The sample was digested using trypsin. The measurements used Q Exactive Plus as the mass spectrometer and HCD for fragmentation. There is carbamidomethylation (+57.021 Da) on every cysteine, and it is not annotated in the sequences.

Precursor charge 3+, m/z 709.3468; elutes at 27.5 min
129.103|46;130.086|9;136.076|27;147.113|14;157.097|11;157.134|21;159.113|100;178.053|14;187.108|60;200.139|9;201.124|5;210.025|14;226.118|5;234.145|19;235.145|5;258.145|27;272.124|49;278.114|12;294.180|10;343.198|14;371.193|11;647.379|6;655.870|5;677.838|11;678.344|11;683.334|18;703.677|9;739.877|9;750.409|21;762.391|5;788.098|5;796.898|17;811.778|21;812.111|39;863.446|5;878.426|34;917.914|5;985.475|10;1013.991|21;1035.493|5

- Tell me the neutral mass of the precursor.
  2125.019 Da, from (m/z − 1.00728) × 3.

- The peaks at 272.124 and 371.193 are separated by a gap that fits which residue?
  Peak-to-peak difference 99.069; matches valine (V), residue mass 99.068.

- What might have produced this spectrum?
  VGDVYNLSDKGDTDAQTISK, probability 0.99

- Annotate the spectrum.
  272.12 → b3
129.10 → a2
878.43 → y16^2+
136.08 → Imm-Y
1013.99 → y19^2+
234.15 → y2
683.33 → y13^2+
796.90 → y15^2+
147.11 → y1
343.20 → a4
278.11 → YN internal
371.19 → b4
157.10 → b2
985.48 → y18^2+
130.09 → y1-17
703.68 → parent-17^3+
739.88 → y14^2+
647.38 → y6
1035.49 → y10
762.39 → y7
863.45 → y8
201.12 → LS internal